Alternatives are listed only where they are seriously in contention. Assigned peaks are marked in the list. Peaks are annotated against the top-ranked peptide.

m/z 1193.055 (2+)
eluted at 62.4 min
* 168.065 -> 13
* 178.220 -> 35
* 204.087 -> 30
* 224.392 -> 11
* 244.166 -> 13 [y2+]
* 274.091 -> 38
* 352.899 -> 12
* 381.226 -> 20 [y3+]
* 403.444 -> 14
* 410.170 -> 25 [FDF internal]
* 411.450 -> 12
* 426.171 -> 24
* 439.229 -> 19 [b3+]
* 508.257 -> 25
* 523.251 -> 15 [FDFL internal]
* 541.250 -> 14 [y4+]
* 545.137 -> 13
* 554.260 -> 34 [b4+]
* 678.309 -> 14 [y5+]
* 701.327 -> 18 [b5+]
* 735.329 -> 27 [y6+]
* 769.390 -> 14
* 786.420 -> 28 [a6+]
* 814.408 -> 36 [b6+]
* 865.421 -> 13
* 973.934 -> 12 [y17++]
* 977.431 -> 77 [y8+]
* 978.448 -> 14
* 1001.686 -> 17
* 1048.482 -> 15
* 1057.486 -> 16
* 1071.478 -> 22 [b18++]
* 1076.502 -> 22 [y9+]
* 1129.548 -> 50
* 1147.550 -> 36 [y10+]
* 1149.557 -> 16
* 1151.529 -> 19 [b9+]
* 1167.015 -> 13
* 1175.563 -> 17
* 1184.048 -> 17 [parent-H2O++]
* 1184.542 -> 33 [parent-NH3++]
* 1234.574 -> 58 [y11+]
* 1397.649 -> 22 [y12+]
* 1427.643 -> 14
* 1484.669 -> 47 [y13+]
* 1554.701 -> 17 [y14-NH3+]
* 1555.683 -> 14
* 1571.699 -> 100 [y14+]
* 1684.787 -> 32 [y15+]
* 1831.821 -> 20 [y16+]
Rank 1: KYFDFLSSYSAVNQGHC(+57.02)HPK (99%)
Mods: carbamidomethylation on C17
Elemental formula: C108H153N29O31S
Calculated monoisotopic mass: 2384.1008 Da
Share of listed intensity explained: 64%
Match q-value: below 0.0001
Protein: Ornithine aminotransferase, mitochondrial (OAT, P04181)
Organism: Homo sapiens
Precursor neutral mass: 2384.095 Da
Stretches of unproven order: K1-F3, N13-Q14, P19-K20

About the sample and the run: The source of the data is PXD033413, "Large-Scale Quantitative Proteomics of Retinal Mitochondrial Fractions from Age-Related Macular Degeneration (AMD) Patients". Sample origin: Homo sapiens. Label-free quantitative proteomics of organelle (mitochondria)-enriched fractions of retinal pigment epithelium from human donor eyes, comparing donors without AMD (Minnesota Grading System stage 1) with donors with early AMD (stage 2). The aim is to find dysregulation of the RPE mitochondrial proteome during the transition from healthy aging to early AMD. Sample details: material: retinal pigment epithelium, organelle-enriched fraction; clinical group: no AMD (Minnesota Grading System stage 1). Protein cleavage by trypsin. For these measurements the instrument was Orbitrap Fusion Lumos.